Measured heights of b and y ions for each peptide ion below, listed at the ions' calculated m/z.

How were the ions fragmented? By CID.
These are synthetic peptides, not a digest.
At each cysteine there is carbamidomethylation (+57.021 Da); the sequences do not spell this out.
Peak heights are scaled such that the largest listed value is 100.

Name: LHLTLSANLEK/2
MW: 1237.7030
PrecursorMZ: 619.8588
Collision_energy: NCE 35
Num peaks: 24
251.150 42 b2
276.155 1 y2
333.203 1 b6++
364.234 31 b3
368.721 1 b7++
389.239 1 y3
465.282 7 b4
482.285 1 b9++
494.787 1 y9++
503.282 4 y4
546.806 1 b10++
563.317 31 y10++
574.320 6 y5
578.366 10 b5
661.352 22 y6
665.398 4 b6
736.435 2 b7
774.436 15 y7
850.478 2 b8
875.483 58 y8
963.562 3 b9
988.567 100 y9
1092.605 5 b10
1125.626 1 y10

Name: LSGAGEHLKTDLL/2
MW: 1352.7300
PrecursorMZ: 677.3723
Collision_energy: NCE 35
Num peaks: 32
201.123 2 b2
245.186 4 y2
258.145 1 b3
329.182 2 b4
360.213 1 y3
383.198 1 b8++
386.203 1 b5
420.253 1 y7++
461.261 2 y4
484.774 1 y8++
497.769 6 b10++
513.285 3 y9++
515.246 3 b6
548.803 3 y10++
555.283 32 b11++
577.314 26 y11++
589.356 19 y5
611.825 100 b12++
620.830 28 y12++
652.305 10 b7
702.440 8 y6
765.389 19 b8
839.499 14 y7
893.484 14 b9
968.541 2 y8
994.532 3 b10
1025.563 8 y9
1096.600 1 y10
1109.559 16 b11
1153.621 3 y11
1222.643 2 b12
1240.653 1 y12

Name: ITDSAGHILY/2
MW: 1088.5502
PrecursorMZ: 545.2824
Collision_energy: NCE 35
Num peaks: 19
182.081 32 y1
215.139 11 b2
295.165 10 y2
330.166 3 b3
337.187 1 y6++
398.203 7 b8++
408.249 1 y3
417.198 5 b4
438.217 2 y8++
454.745 48 b9++
488.235 11 b5
602.330 16 y5
673.367 9 y6
682.315 4 b7
760.399 8 y7
795.400 22 b8
875.426 44 y8
908.484 100 b9
976.473 8 y9

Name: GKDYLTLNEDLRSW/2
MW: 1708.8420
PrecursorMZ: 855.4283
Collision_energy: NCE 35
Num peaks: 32
292.129 2 y2
301.151 7 b3
396.219 2 b7++
448.230 14 y3
453.240 1 b8++
460.217 1 y7++
464.214 8 b4
561.314 75 y4
567.283 1 y9++
575.275 1 b10++
577.298 18 b5
623.825 1 y10++
676.341 19 y5
678.346 12 b6
705.357 1 y11++
709.867 43 b12++
753.383 22 b13++
791.430 25 b7
805.384 19 y6
826.918 3 y13++
905.473 7 b8
919.427 67 y7
1032.511 50 y8
1034.515 9 b9
1133.559 100 y9
1149.542 55 b10
1246.643 29 y10
1262.626 12 b11
1409.706 20 y11
1418.727 4 b12
1505.759 1 b13
1524.733 19 y12

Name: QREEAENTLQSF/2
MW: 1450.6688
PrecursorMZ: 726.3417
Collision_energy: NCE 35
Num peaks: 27
253.118 20 y2
285.167 4 b2
372.170 1 b6++
381.177 33 y3
414.210 3 b3
429.191 1 b7++
479.715 8 b8++
494.261 10 y4
536.257 29 b9++
543.252 22 b4
595.309 13 y5
600.286 95 b10++
614.289 20 b5
643.802 100 b11++
662.312 1 y11++
709.352 50 y6
743.332 29 b6
838.394 9 y7
857.375 20 b7
909.431 6 y8
958.422 25 b8
1038.474 1 y9
1071.506 90 b9
1167.516 4 y10
1199.565 37 b10
1286.597 1 b11
1323.618 1 y11

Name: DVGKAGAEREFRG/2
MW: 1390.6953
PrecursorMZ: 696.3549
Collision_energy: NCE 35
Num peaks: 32
215.103 1 b2
232.140 1 y2
272.124 1 b3
300.161 1 b7++
379.209 16 y3
397.201 1 y6++
400.219 1 b4
432.720 1 y7++
442.733 1 b9++
461.230 1 y8++
471.256 1 b5
496.749 2 y9++
507.254 1 b10++
508.251 1 y4
528.278 1 b6
560.797 1 y10++
580.788 3 b11++
589.307 5 y11++
599.315 1 b7
638.841 100 y12++
658.839 9 b12++
664.353 7 y5
728.357 2 b8
793.395 1 y6
864.432 1 y7
884.458 1 b9
921.454 1 y8
992.491 1 y9
1013.501 16 b10
1120.586 1 y10
1160.569 1 b11
1177.607 1 y11

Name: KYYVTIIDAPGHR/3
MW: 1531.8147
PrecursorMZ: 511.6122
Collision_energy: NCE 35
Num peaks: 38
156.593 1 y2++
175.119 4 y1
185.103 1 y3++
228.118 1 b3++
233.630 37 y4++
269.148 28 y5++
292.166 3 b2
312.178 3 y2
326.662 12 y6++
328.176 2 b5++
369.199 15 y3
383.204 25 y7++
384.718 4 b6++
439.746 7 y8++
441.260 10 b7++
455.229 3 b3
466.252 100 y4
490.270 27 y9++
498.774 9 b8++
534.292 4 b9++
537.289 27 y5
539.804 4 y10++
554.297 12 b4
611.329 1 b11++
621.336 19 y11++
652.316 80 y6
655.345 15 b5
679.859 5 b12++
702.867 76 y12++
765.400 21 y7
768.429 71 b6
878.484 2 y8
881.513 7 b7
979.532 6 y9
996.540 23 b8
1067.577 9 b9
1078.600 1 y10
1221.651 1 b11

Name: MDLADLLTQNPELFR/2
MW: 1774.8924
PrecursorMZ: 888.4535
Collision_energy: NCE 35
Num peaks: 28
322.187 10 y2
360.159 4 b3
431.196 3 b4
435.271 9 y3
452.238 1 y7++
546.223 10 b5
559.304 1 y9++
564.314 4 y4
659.307 23 b6
661.367 82 y5
765.420 5 y13++
772.391 49 b7
775.410 92 y6
873.439 21 b8
903.468 42 y7
1001.497 34 b9
1004.516 100 y8
1115.540 35 b10
1117.600 49 y9
1212.593 2 b11
1230.684 12 y10
1341.635 5 b12
1345.711 10 y11
1416.748 3 y12
1454.720 9 b13
1529.832 1 y13
1601.788 6 b14
1644.859 1 y14

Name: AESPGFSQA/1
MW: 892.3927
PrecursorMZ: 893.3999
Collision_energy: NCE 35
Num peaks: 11
288.119 1 b3
305.146 1 y3
385.172 1 b4
442.193 1 b5
452.214 1 y4
589.262 9 b6
606.288 100 y6
676.294 9 b7
693.320 38 y7
804.352 21 b8
822.363 1 y8

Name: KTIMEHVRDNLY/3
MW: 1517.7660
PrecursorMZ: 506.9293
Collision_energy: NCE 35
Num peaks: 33
172.121 1 b3++
182.081 15 y1
230.150 1 b2
295.165 2 y2
302.162 1 b5++
343.234 1 b3
370.692 2 b6++
390.206 1 y6++
409.208 5 y3
420.226 2 b7++
458.735 2 y7++
474.274 1 b4
498.276 6 b8++
523.257 1 y8++
524.235 1 y4
555.790 4 b9++
588.777 3 y9++
603.317 1 b5
612.811 12 b10++
645.319 11 y10++
669.353 100 b11++
680.336 5 y5
695.843 28 y11++
740.376 1 b6
779.405 4 y6
839.444 1 b7
916.464 1 y7
995.545 1 b8
1045.506 1 y8
1110.572 1 b9
1176.547 1 y9
1224.615 1 b10
1289.631 1 y10

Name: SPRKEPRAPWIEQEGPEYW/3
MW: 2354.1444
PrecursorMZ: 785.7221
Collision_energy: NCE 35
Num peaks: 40
235.148 1 b4++
341.193 1 b3
348.195 1 b6++
368.160 9 y2
426.246 1 b7++
461.764 1 b8++
469.288 1 b4
497.203 1 y3
510.291 1 b9++
594.256 4 y4
598.331 4 b5
603.331 4 b10++
651.277 6 y5
659.873 15 b11++
695.383 1 b6
724.394 9 b12++
780.320 1 y6
788.423 1 b13++
830.891 1 y13++
851.485 1 b7
852.944 39 b14++
879.418 6 y14++
881.455 32 b15++
908.378 3 y7
922.522 1 b8
929.982 3 b16++
943.939 1 y15++
994.503 100 b17++
1007.987 1 y16++
1019.574 1 b9
1037.421 2 y8
1076.035 71 b18++
1134.563 1 y18++
1150.505 1 y9
1205.654 1 b10
1318.738 1 b11
1336.584 1 y10
1433.637 1 y11
1447.781 1 b12
1504.674 1 y12

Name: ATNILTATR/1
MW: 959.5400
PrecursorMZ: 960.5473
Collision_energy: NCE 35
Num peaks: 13
276.167 4 y2
287.135 27 b3
347.204 31 y3
400.219 100 b4
448.251 60 y4
513.303 62 b5
561.336 91 y5
614.351 82 b6
674.420 91 y6
685.388 40 b7
786.436 40 b8
788.462 60 y7
889.510 12 y8

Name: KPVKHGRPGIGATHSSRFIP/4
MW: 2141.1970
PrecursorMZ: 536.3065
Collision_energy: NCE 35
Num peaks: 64
163.115 1 b3++
197.464 1 b5+++
216.471 1 b6+++
226.155 2 b2
227.163 1 b4++
229.155 1 y2
281.821 1 y7+++
295.692 1 b5++
300.856 1 b8+++
310.182 1 y5++
315.503 1 y8+++
324.203 1 b6++
325.223 2 b3
339.182 1 y9+++
353.698 1 y6++
358.189 1 y10+++
376.565 1 b11+++
400.244 1 b12+++
402.254 5 b7++
414.891 2 y12+++
422.227 7 y7++
433.926 3 b13+++
447.242 4 y13+++
450.780 3 b8++
453.318 4 b4
472.751 6 y8++
479.291 24 b9++
479.613 24 b14+++
518.283 9 y15+++
532.324 1 y4
535.833 1 b10++
536.780 1 y10++
563.969 15 y16+++
564.343 15 b11++
590.377 5 b5
593.322 1 y11++
599.862 2 b12++
606.668 8 y17+++
619.356 8 y5
638.690 18 b18+++
639.690 14 y18+++
647.399 1 b6
650.386 13 b13++
672.041 93 y19+++
676.385 100 b19+++
706.388 20 y6
718.915 2 b14++
748.410 1 y14++
762.431 1 b15++
776.921 4 y15++
803.500 3 b7
843.447 2 y7
845.450 10 y16++
900.553 2 b8
909.498 2 y17++
944.495 1 y8
957.532 1 b18++
957.574 1 b9
1007.558 1 y19++
1015.532 1 y9
1070.658 1 b10
1072.553 1 y10
1127.680 1 b11
1339.712 1 y13